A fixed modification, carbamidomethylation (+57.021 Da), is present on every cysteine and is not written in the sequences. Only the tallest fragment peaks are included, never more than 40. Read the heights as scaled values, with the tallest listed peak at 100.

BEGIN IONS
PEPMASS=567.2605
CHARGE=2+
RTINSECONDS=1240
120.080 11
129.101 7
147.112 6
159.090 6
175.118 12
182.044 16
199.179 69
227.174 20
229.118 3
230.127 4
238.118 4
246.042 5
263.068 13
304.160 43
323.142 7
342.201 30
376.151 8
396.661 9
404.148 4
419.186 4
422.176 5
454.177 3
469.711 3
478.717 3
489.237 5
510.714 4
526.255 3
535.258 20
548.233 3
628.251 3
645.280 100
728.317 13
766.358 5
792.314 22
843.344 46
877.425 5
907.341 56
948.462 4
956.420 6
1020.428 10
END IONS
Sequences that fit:
- LLDM(ox)PEDER: very high
Monoisotopic mass: 1132.5070 Da
Explained intensity: 86%
Species: Caenorhabditis elegans
Measured neutral mass: 1132.506 Da
Order taken from the database: none
Fragment matches: 175.118 (y1) | 304.160 (y2) | 419.186 (y3) | 548.233 (y4) | 645.280 (y5) | 323.142 (y5^2) | 792.314 (y6) | 396.661 (y6^2) | 907.341 (y7) | 454.177 (y7^2) | 1020.428 (y8) | 510.714 (y8^2) | 227.174 (b2) | 342.201 (b3) | 489.237 (b4) | 628.251 (y5-NH3) | 728.317 (y6-CH4SO) | 843.344 (y7-CH4SO) | 422.176 (y7-CH4SO^2) | 478.717 (y8-CH4SO^2) | 766.358 (b7-CH4SO) | 199.179 (a2) | 535.258 (precursor-CH4SO^2) | 229.118 (internal LD) | 263.068 (internal DM(ox)) | 376.151 (internal LDM(ox))

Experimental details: The material is from Caenorhabditis elegans. The sample: material: embryos; treatment: heat stress (26 °C); extract: GFP-Trap immunoprecipitation. The proteins underwent trypsin digestion. Acquired on Orbitrap Exploris 480 with HCD.